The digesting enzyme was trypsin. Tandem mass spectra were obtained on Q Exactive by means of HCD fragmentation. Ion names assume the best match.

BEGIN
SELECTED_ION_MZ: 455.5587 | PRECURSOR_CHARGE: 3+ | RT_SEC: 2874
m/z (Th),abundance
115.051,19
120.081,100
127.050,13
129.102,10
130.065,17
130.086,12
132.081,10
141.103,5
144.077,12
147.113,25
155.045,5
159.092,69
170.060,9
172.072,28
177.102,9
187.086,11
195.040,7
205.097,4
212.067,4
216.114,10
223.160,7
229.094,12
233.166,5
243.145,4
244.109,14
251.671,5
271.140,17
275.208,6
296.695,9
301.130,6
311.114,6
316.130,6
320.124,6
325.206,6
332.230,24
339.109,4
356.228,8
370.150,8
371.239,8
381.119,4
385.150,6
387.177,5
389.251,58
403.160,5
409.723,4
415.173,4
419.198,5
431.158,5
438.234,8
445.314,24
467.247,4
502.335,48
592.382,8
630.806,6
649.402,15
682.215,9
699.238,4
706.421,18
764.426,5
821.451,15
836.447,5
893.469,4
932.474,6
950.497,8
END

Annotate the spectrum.
147.11 y1 +K | 389.25 y2 +K[GG] | 502.34 y3 +I | 251.67 y3^2+ | 649.40 y4 +F | 325.21 y4^2+ | 706.42 y5 +G | 821.45 y6 +D | 950.50 y7 +E | 172.07 b2 +NG | 229.09 b3 +G | 415.17 b4 +W | 129.10 y1-H2O | 130.09 y1-NH3 | 371.24 y2-H2O | 155.05 b2-NH3 | 212.07 b3-NH3 | 699.24 b7-NH3 | 144.08 a2 | 387.18 a4 | 115.05 int GG | 177.10 int GF-CO | 205.10 int GF | 216.11 int GW-CO | 244.11 int GW | 301.13 int GGW | 316.13 int WE | 320.12 int DGF | 356.23 int IK[GG] | 431.16 int WED | 120.08 immonium F | 159.09 immonium W

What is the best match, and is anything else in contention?
NGGWEDGFIK[GG]K [0.99]

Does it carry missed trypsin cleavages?
None present.

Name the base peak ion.
What appears at m/z 120.081 is immonium F, namely the immonium ion of phenylalanine.

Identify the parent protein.
Bcl-2-related protein A1 (Bcl2a1, Q07440), residues 137 to 147 (other genes whose proteins hold it: 3).